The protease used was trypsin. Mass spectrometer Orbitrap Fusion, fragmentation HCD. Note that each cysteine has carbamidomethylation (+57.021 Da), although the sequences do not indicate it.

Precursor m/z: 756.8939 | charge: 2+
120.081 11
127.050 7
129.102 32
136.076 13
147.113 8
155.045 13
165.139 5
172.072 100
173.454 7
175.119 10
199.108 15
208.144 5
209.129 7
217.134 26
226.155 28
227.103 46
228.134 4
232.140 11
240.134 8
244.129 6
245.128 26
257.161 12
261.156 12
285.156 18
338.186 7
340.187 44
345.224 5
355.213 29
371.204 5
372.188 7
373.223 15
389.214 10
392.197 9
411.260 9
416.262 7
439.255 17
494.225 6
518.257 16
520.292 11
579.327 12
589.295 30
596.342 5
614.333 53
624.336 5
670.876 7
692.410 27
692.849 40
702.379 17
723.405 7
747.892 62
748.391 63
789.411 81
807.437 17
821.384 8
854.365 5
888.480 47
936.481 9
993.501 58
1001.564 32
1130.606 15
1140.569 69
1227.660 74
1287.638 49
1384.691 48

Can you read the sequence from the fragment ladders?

Neutral precursor mass: 1511.773 Da, from m/z 756.8939 at charge 2+.

y ladder as read from the C-terminus, with water plus a proton (19.018) as the base:
y1 175.119: +156.101 = R
y2 232.140: +57.021 = G
y3 345.224: +113.084 = L/I
y4 416.262: +71.038 = A
y5 579.327: +163.065 = Y
y6 692.410: +113.083 = L/I
y7 807.437: +115.027 = D
y8 936.481: +129.044 = E
y9 993.501: +57.020 = G
y10 1140.569: +147.068 = F
y11 1287.638: +147.069 = F
y12 1384.691: +97.053 = P
Whole peptide (MH+) minus the last y ion: 128.09 = K

Series: b; read from: N-terminus; start: a proton (1.007):
b2 226.155: +225.148 = a gap that may be K + P (this step gives no order)
b3 373.223: +147.068 = F
b4 520.292: +147.069 = F
b 821.384: +301.092 = a gap that may be D + W (this step gives no order)

Spectrum assigned to KPFFGEDIYALGR (calc. 1511.777 Da). The masses do not tell L from I, so that choice is not read from the ladders.

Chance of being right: 99%
Peak annotations:
imm. F: 120.081
imm. Y: 136.076
y1+: 175.119
b2-H2O+: 208.144
b2-NH3+: 209.129
internal PF-CO: 217.134
b2+: 226.155
y2+: 232.140
internal PF: 245.128
y3+: 345.224
b3-H2O+: 355.213
b3+: 373.223
internal PFF: 392.197
y4+: 416.262
b4+: 520.292
y5+: 579.327
y6+: 692.410
y12++: 692.849
parent-H2O++: 747.892
parent-NH3++: 748.391
y7+: 807.437
b7+: 821.384
y8+: 936.481
y9+: 993.501
y10+: 1140.569
y11+: 1287.638
y12+: 1384.691